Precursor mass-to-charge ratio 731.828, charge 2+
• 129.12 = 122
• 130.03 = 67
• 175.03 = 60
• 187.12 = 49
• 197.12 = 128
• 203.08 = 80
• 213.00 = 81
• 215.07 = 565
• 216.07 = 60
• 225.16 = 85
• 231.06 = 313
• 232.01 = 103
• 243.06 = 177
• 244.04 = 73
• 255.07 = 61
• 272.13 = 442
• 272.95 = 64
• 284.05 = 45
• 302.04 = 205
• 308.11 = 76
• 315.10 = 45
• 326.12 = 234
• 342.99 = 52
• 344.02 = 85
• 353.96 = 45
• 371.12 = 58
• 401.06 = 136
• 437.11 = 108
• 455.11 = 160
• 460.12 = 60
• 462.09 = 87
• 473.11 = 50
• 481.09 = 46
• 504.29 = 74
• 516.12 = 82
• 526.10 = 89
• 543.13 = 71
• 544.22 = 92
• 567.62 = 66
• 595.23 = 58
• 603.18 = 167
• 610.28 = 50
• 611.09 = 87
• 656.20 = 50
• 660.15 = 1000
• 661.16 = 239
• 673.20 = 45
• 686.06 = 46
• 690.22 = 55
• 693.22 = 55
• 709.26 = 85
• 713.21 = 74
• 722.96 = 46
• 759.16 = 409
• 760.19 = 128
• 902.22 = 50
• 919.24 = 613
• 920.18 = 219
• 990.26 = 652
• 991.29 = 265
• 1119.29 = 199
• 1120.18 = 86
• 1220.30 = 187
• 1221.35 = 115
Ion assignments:
- y6, 660.15
- y9, 990.26
- y8, 919.24
- a2, 215.07
- y2, 272.13
- y7, 759.16
- y9 iso1, 991.29
- y6 iso1, 661.16
- b3-H2O, 326.12
- y8 iso1, 920.18
- y10, 1119.29
- y11, 1220.30
- b2, 243.06
- y5, 603.18
- b4-H2O, 455.11
- y3, 401.06
- y7 iso1, 760.19
- y11 iso1, 1221.35
- b5, 544.22
- b5-H2O, 526.10
- y11 2+, 611.09
- y10 iso1, 1120.18
- b3, 344.02
- b2-H2O, 225.16
- y4, 516.12
- y2-NH3, 255.07
- y1, 175.03
- y8 2+, 460.12
- b4, 473.11
- y8-NH3, 902.22
- b6-H2O, 686.06
Likeliest peptide: EITEAC(+57.02)VGSDEPR
P(correct): 0.99
Monoisotopic mass: 1461.6406 Da
Matched intensity: 72%
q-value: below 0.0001
Source protein: Transcription initiation factor TFIID subunit 6 (Taf6, P49847)
Precursor neutral mass: 1461.641 Da
Residues whose order the peaks leave open: E1-I2

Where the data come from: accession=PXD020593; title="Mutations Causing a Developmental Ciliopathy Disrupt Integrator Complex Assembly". The study covers Drosophila melanogaster and Homo sapiens. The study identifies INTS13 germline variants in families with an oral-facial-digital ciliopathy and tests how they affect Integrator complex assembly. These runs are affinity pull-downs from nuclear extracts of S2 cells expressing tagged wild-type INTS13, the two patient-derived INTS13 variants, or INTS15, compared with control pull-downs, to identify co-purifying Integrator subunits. The sample: strain: S2. Proteolytic enzyme: trypsin. Spectra from Orbitrap Fusion. The fragment scans are low resolution (about ±0.5 m/z).